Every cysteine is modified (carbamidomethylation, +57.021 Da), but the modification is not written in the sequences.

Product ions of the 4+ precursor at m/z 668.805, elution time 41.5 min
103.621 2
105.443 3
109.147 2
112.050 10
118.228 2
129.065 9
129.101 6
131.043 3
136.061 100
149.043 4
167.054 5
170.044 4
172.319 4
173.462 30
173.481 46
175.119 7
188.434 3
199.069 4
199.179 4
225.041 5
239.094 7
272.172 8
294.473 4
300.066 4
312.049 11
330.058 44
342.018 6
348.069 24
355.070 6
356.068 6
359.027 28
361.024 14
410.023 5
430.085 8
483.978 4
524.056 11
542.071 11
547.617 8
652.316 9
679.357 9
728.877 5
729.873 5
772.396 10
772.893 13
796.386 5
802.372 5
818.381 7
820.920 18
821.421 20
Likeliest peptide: QGEHLSNSTSAFSTRSDASGTNDFR
How sure: 60%
Assignments: y1 (175.119), b6 (652.316), b15²⁺ (802.372)

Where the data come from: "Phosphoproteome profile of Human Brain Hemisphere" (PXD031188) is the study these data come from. Origin (species): Homo sapiens. Experimental condition: material: brain, frontal cortex; hemisphere: left; extract: TiO2 phosphopeptide enrichment. Peptides were produced with trypsin as the protease. Spectra from Orbitrap Fusion, fragmentation method HCD.